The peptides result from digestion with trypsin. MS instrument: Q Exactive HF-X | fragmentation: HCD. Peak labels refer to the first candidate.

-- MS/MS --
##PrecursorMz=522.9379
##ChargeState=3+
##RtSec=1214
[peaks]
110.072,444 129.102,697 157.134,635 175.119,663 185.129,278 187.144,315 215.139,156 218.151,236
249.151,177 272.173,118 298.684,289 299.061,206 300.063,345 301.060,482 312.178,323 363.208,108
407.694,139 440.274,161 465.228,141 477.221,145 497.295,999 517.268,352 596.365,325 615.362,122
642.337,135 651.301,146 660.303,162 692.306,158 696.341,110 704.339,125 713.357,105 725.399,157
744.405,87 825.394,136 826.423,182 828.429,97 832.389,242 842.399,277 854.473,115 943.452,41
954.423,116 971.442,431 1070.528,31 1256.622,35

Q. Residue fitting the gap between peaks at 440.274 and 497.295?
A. A difference of 57.021 is observed; it matches glycine (G), residue mass 57.021.

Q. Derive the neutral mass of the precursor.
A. Neutral mass = 3 × (m/z − 1.00728) = 1565.792 Da.

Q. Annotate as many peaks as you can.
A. 175.119 y1 +R | 312.178 y2 +H | 440.274 y3 +K | 497.295 y4 +G | 249.151 y4^2 | 596.365 y5 +V | 298.684 y5^2 | 725.399 y6 +E | 363.208 y6^2 | 713.357 b6 | 842.399 b7 +E | 971.442 b8 +E | 954.423 b8-NH3 | 477.221 b8-H2O^2 | 943.452 a8 | 110.072 immonium H

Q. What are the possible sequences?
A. QLREEGEEVGKHR
Reliability: 99%

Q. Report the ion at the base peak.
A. mz=497.295; ion=y4; description=the last 4 residues (GKHR), charge 1+

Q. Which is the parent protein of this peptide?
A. Coiled-coil domain-containing protein 12 (Ccdc12, Q8R344), residues 43 to 55.